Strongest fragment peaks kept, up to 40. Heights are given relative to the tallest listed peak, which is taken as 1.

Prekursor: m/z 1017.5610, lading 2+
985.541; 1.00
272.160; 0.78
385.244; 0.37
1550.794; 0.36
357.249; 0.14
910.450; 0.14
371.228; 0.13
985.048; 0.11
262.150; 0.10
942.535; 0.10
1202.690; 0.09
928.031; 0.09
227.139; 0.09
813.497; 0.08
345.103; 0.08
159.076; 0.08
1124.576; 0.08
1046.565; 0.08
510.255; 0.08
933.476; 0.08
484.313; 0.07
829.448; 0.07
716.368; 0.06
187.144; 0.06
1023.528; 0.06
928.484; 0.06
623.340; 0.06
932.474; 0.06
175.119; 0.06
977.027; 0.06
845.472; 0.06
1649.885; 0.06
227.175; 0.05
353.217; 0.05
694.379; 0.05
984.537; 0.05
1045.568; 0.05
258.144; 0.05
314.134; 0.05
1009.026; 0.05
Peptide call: SALIVPDTLTLSEALESFK
Confidence: 0.90
Also possible: none
Chemical formula: C92H152N20O31
Precursor error: +7.0 ppm
Matched intensity: 46%
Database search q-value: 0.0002
Observed mass: 2033.107 Da
Order taken from the database: S1-A2, P6-L9, S12-E13, E16-K19
Annotation:
y4: 510.255
y5: 623.340
y6: 694.379
y8: 910.450
y9: 1023.528
y10: 1124.576
y14: 1550.794
b2: 159.076
b3: 272.160
b4: 385.244
b5: 484.313
a4: 357.249
int. LI: 227.175
int. PDT: 314.134

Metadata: Peptides were produced with trypsin as the protease. Spectra from Q Exactive, fragmentation method HCD.